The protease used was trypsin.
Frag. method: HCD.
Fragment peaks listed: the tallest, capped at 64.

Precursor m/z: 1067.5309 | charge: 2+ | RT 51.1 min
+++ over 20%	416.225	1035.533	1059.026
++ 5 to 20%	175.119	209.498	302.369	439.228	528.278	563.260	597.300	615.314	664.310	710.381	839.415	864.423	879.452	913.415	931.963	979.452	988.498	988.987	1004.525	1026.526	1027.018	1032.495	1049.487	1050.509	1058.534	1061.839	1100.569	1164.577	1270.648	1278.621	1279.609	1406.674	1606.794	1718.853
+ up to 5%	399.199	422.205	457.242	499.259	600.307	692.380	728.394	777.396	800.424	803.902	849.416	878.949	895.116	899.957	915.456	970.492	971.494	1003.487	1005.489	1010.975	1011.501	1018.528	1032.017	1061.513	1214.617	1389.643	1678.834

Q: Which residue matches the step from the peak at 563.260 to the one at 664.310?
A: gap=101.050; residue=threonine (T); residue mass=101.048

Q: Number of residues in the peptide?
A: Its length is 21 residues.

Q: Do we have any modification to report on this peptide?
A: Reportable modification: yes; oxidation on M17.

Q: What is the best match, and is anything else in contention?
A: ASLGQASIQNGKDSLTM[Oxidation]PGSR
Conf.: very high

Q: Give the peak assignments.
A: 1035.533 is p-CH4SO++ | 416.225 is y4 | 1059.026 is p-NH3++ | 1058.534 is p-H2O++ | 931.963 is y18++ | 839.415 is y16++ | 1164.577 is y11 | 864.423 is y8 | 979.452 is y9 | 710.381 is b8-H2O | 1406.674 is y13 | 664.310 is y6 | 1278.621 is y12 | 528.278 is b6 | 563.260 is y5 | 988.498 is y19++ | 1270.648 is b13 | 1606.794 is y15 | 1718.853 is b17 | 175.119 is y1 | 1100.569 is y11-CH4SO | 615.314 is b7 | 597.300 is b7-H2O | 439.228 is b5-H2O | 803.902 is y15++ | 1214.617 is y12-CH4SO | 915.456 is y9-CH4SO | 457.242 is b5 | 1389.643 is y13-NH3 | 1032.017 is y20++ | 728.394 is b8 | 899.957 is y18-CH4SO++ | 399.199 is y4-NH3 | 970.492 is b10 | 777.396 is y7 | 800.424 is y8-CH4SO

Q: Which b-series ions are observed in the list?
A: b5, b6, b7, b8, b10, b13 and b17.

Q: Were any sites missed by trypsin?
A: Yes; the enzyme missed 1, after K12.

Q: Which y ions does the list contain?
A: y1, y4, y5, y6, y7, y8, y9, y11, y12, y13, y15, y16, y18, y19 and y20.